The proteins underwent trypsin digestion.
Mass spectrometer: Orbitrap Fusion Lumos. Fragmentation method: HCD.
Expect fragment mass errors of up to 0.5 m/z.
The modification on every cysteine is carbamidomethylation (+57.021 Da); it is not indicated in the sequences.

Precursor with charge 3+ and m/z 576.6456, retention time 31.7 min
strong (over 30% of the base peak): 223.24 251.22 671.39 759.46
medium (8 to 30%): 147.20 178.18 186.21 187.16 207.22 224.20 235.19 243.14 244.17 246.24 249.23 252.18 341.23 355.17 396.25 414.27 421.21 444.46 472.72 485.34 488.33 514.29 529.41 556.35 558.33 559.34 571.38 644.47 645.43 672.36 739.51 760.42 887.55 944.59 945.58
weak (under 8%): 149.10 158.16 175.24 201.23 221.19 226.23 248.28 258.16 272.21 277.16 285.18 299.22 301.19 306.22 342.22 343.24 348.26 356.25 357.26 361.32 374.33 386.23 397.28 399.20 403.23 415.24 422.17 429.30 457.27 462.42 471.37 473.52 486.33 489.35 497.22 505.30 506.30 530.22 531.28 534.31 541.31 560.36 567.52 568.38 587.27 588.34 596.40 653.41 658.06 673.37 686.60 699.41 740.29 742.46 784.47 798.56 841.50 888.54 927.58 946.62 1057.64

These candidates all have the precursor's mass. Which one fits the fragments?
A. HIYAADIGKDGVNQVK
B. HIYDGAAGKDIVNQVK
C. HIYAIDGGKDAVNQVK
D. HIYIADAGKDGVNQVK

Candidate A: HIYAADIGKDGVNQVK. Tally of matched b and y ions: 28 for A, 17 for B, 17 for C and 25 for D.

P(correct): 99%
Annotation:
147.20	y1 +K
246.24	y2 +V
374.33	y3 +Q
488.33	y4 +N
644.47	y6 +GV
759.46	y7 +D
887.55	y8 +K
444.46	y8²⁺
944.59	y9 +G
472.72	y9²⁺
1057.64	y10 +I
529.41	y10²⁺
658.06	y13²⁺ +AAD
739.51	y14²⁺ +Y
251.22	b2 +HI
414.27	b3 +Y
243.14	b4²⁺ +A
556.35	b5 +A
671.39	b6 +D
784.47	b7 +I
841.50	b8 +G
421.21	b8²⁺
571.38	b11²⁺ +KDG
357.26	y3-NH3
471.37	y4-NH3
396.25	b3-H2O
653.41	b6-H2O
223.24	a2
485.34	b4 or b9²⁺
397.28	b3-H2O+i
645.43	y6+i
672.36	b6+i
760.42	y7+i
888.54	y8+i
945.58	y9+i